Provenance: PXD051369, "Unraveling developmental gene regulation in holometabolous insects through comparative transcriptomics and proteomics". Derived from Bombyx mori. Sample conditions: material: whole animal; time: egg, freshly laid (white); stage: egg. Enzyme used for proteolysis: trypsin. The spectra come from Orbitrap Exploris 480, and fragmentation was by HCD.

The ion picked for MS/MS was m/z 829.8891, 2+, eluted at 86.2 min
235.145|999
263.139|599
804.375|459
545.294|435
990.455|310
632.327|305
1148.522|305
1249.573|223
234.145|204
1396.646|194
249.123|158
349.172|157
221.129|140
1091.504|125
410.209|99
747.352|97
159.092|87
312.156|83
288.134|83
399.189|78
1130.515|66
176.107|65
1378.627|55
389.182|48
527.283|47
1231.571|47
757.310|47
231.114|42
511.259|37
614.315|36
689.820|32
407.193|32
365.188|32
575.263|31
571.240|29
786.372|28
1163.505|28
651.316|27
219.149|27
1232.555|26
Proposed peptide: YVFTGTWGDSPVDSK - very high
Mods: none
Theoretical neutral mass: 1657.7624 Da
Bonds covered: 11 of 14
Protein match: Vitellogenin (A0A8R2M827)
Position in protein: 1217-1231
Specificity: one end was not made by the enzyme
Fragment annotation: 159.092 is immonium W, 221.129 is int(FT-CO), 231.114 is int(FT-H2O), 234.145 is y2, 235.145 is a2, 249.123 is int(FT), 263.139 is b2, 288.134 is int(TW), 312.156 is int(PVD), 349.172 is y3, 399.189 is int(DSPV), 407.193 is int(FTGT), 410.209 is b3, 511.259 is b4, 527.283 is y5-H2O, 545.294 is y5, 614.315 is y6-H2O, 632.327 is y6, 651.316 is b6-H2O, 689.820 is y13-H2O++, 747.352 is y7, 786.372 is y8-H2O, 804.375 is y8, 990.455 is y9, 1091.504 is y10, 1130.515 is y11-H2O, 1148.522 is y11, 1231.571 is y12-H2O, 1232.555 is y12-NH3, 1249.573 is y12, 1378.627 is y13-H2O, 1396.646 is y13